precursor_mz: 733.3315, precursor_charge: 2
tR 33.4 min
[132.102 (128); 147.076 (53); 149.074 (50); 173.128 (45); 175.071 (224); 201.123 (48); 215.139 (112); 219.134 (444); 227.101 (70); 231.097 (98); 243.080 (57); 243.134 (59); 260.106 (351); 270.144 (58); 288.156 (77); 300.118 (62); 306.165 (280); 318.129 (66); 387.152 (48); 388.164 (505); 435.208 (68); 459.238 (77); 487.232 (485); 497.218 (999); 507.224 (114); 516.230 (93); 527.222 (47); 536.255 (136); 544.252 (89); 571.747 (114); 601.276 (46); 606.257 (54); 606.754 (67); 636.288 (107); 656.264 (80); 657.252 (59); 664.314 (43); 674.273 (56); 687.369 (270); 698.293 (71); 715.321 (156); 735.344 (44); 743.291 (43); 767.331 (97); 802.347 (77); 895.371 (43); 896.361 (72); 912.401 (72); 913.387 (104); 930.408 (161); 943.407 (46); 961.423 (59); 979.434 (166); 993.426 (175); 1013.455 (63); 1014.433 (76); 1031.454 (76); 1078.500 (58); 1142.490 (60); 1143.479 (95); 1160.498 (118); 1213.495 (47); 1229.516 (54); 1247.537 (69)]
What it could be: {"MQQVGGNSQTESSL": "confident"}
Modified residues: none | Molecular formula: C57H96N18O25S | Theoretical neutral mass: 1464.6515 Da | Matched intensity: 61% | Bond coverage: 12 of 13 | Species: Homo sapiens | Precursor neutral mass: 1464.648 Da
Labelled peaks: 388.164 = b3; 487.232 = b4; 219.134 = y2; 260.106 = b2; 306.165 = y3; 175.071 = SS internal; 979.434 = y10; 930.408 = b9; 715.321 = b7; 536.255 = y5; 132.102 = y1; 1160.498 = b11; 913.387 = b9-NH3; 231.097 = TE internal; 1143.479 = b11-NH3; 544.252 = b5; 459.238 = a4; 802.347 = b8; 288.156 = y3-H2O; 1031.454 = b10; 1014.433 = b10-NH3; 912.401 = b9-H2O; 698.293 = b7-NH3; 1247.537 = b12; 435.208 = y4; 318.129 = TES internal; 300.118 = TES-H2O internal; 1142.490 = b11-H2O; 961.423 = y10-H2O; 1078.500 = y11; 243.080 = b2-NH3; 1229.516 = b12-H2O; 147.076 = SS-CO internal; 201.123 = y2-H2O; 527.222 = b5-NH3; 601.276 = b6; 664.314 = y6

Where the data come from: In terms of species, the sample is from Homo sapiens. Peptide fragmentation: HCD.